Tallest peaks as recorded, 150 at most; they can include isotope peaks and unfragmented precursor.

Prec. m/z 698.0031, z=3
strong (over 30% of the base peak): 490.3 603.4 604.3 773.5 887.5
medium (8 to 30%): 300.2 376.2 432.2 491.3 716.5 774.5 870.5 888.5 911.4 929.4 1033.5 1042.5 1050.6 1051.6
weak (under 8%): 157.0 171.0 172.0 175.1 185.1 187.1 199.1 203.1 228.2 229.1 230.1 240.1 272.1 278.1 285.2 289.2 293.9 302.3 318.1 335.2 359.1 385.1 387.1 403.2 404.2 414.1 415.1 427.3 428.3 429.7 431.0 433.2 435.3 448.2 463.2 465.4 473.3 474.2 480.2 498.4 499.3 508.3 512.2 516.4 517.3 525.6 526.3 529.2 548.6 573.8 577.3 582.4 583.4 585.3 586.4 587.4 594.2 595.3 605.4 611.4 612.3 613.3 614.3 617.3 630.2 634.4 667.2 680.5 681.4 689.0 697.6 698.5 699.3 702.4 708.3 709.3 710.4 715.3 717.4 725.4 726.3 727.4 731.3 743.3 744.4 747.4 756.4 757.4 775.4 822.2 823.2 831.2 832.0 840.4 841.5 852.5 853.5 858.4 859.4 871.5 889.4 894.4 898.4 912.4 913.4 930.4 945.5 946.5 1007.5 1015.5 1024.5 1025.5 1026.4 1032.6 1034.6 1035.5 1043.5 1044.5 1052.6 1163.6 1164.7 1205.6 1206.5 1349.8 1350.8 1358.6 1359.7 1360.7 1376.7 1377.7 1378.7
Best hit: SDDNPTIDALYNGILNSNR
Confidence in the match: almost certain, 99%
Next best: n/a
Molecular formula: C87H138N26O34; Monoisotopic mass: 2090.9869 Da; Precursor error: +0.3 ppm; Cleavages seen: 16 of 18; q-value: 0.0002; Organism: Ruminiclostridium cellulolyticum; Order not fixed by the main ion series: S1-D2, N18-R19
Marked peaks: 185.1 b2-H2O+, 203.1 b2+, 289.2 y2+, 300.2 b3-H2O+, 318.1 b3+, 376.2 y3+, 414.1 b4-H2O+, 432.2 b4+, 433.2 b4+ isotope, 490.3 y4+, 491.3 y4+ isotope, 529.2 b5+, 603.4 y5+, 604.3 y5+ isotope, 612.3 b6-H2O+, 630.2 b6+, 716.5 y6+, 717.4 y6+ isotope, 725.4 b7-H2O+, 743.3 b7+, 744.4 b7+ isotope, 773.5 y7+, 774.5 y7+ isotope, 840.4 b8-H2O+, 858.4 b8+, 859.4 b8+ isotope, 870.5 y8-NH3+, 871.5 y8-NH3+ isotope, 887.5 y8+, 888.5 y8+ isotope, 911.4 b9-H2O+, 929.4 b9+, 930.4 b9+ isotope, 1033.5 y9-NH3+, 1034.6 y9-NH3+ isotope, 1042.5 b10+, 1043.5 b10+ isotope, 1050.6 y9+, 1051.6 y9+ isotope, 1163.6 y10+, 1205.6 b11+, 1349.8 y12+, 1350.8 y12+ isotope, 1358.6 b13-H2O+, 1376.7 b13+, 1377.7 b13+ isotope

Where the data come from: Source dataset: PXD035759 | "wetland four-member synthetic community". Experimental condition: organism: Ruminiclostridium cellulolyticum + Desulfovibrio vulgaris + Methanospirillum hungatei + Methanosaeta concilii; strain: H10 + Hildenborough + JF-1 + GP6; material: cells (quad-culture cell pellet); medium: modified VM medium with 10 g/L cellulose. Protein digestion was performed with trypsin. Instrument used: LTQ Orbitrap Elite. Fragmentation used: HCD. Fragment tolerance: 0.5 m/z.